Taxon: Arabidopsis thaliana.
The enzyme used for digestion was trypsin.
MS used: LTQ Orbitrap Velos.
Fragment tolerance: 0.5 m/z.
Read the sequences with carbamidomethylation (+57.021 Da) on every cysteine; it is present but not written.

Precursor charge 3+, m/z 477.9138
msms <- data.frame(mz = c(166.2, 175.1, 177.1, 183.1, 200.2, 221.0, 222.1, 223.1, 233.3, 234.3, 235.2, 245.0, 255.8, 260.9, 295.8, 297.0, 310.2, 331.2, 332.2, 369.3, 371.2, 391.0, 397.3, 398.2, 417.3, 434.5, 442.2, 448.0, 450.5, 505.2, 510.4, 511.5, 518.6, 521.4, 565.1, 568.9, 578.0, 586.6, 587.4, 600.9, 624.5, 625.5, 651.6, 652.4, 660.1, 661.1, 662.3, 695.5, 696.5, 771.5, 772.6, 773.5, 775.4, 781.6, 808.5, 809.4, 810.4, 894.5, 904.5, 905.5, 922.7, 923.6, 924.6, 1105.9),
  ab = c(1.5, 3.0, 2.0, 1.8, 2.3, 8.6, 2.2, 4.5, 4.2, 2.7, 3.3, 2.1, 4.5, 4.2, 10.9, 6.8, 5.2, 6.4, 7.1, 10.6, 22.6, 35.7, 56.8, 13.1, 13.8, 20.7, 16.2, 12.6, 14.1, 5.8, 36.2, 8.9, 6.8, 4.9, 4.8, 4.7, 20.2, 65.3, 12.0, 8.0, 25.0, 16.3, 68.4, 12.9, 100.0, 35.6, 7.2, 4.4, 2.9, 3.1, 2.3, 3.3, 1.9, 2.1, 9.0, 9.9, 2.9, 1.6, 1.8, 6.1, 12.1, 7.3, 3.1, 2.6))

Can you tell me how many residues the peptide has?
It contains 11 residues.

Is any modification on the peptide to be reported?
No modification to report.

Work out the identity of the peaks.
m/z 233.3: a2
m/z 255.8: y4^2+
m/z 310.2: y2
m/z 331.2: b5^2+
m/z 397.3: y3
m/z 398.2: y3 isotope
m/z 417.3: b3
m/z 510.4: y4
m/z 511.5: y4 isotope
m/z 586.6: y9^2+
m/z 624.5: y5
m/z 660.1: y10^2+
m/z 771.5: y6
m/z 808.5: b6
m/z 905.5: b7-17
m/z 922.7: b7
m/z 923.6: b7 isotope

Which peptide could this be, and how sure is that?
  IFREDFNISYK [99%]

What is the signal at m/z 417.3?
The ion observed at m/z 417.3 is b3. It represents the first 3 residues (IFR), charge 1+.